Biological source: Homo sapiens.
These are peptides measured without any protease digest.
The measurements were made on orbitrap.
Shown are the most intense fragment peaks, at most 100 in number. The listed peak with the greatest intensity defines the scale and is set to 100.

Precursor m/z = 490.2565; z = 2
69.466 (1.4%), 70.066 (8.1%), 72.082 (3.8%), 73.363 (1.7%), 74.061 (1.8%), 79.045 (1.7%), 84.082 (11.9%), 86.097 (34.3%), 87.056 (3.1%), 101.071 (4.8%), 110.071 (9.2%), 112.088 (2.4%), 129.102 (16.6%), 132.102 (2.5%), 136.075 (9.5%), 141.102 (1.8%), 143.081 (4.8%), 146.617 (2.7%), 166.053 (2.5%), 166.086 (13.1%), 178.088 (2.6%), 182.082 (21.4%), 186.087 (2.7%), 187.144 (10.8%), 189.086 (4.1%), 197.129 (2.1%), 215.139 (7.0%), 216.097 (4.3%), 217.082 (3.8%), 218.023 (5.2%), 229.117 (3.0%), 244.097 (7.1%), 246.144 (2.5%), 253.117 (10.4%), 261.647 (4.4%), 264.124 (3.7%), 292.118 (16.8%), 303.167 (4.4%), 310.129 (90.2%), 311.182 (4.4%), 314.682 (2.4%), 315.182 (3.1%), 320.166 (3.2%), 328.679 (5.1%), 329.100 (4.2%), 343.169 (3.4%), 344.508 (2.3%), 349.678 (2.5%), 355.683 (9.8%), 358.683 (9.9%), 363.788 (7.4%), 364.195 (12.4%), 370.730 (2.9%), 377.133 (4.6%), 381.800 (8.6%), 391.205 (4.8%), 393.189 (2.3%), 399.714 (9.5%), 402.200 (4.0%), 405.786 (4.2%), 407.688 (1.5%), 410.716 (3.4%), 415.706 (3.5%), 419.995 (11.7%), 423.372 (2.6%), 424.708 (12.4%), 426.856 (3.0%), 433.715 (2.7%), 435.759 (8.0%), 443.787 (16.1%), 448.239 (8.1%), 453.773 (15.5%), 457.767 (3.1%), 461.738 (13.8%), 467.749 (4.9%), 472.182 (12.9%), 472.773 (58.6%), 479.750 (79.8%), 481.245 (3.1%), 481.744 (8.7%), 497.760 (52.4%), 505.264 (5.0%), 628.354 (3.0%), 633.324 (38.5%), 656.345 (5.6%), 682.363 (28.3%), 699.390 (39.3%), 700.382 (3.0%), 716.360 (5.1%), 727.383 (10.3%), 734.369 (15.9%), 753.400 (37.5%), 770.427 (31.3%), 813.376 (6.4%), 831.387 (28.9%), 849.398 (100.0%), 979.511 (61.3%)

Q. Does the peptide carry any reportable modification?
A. Modifications to report: none.

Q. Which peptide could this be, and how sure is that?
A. GPRHGQTNI - 99%

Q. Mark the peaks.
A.
- 70.066: P immonium
- 74.061: T immonium
- 86.097: L/I immonium
- 87.056: N immonium
- 101.071: Q immonium
- 110.071: H immonium
- 112.088: R-NH3 immonium
- 132.102: y1
- 229.117: y2-NH3
- 246.144: y2
- 311.182: b3
- 358.683: b7-H2O^2
- 415.706: b8-H2O^2
- 424.708: b8^2
- 448.239: b4
- 461.738: y8^2
- 481.245: prec-H2O^2
- 481.744: prec-NH3^2
- 505.264: b5
- 633.324: b6
- 716.360: b7-H2O
- 734.369: b7
- 831.387: b8-NH3
- 979.511: prec

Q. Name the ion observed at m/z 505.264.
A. Identity of m/z 505.264: b5 - the first 5 residues (GPRHG), charge 1+.

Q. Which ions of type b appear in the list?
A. b3, b4, b5, b6, b7 and b8.